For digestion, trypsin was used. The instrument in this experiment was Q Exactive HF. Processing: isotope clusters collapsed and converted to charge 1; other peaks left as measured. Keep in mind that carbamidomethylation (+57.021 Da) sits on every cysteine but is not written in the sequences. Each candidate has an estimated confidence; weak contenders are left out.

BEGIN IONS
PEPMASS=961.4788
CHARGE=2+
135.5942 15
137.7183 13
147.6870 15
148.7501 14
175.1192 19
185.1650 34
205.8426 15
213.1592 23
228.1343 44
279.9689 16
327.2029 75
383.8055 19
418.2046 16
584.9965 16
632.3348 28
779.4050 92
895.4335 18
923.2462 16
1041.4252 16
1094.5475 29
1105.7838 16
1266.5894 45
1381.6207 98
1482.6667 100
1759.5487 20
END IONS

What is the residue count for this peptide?
A total of 17 residues.

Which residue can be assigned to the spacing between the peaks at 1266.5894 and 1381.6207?
The two peaks differ by 115.0313; this matches aspartate (D), residue mass 115.0269.

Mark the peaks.
175.1192,y1 +R
418.2046,y3 +QD
632.3348,y5 +TI
779.4050,y6 +F
1094.5475,y9 +SID
1266.5894,y11 +GD
1381.6207,y12 +D
1482.6667,y13 +T
213.1592,b2 +VL
327.2029,b3 +N
185.1650,a2
228.1343,LN internal

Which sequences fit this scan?
VLNLTDGDSIDFTIQDR - very strong, 99%

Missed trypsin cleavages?
None.

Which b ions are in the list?
b2 and b3.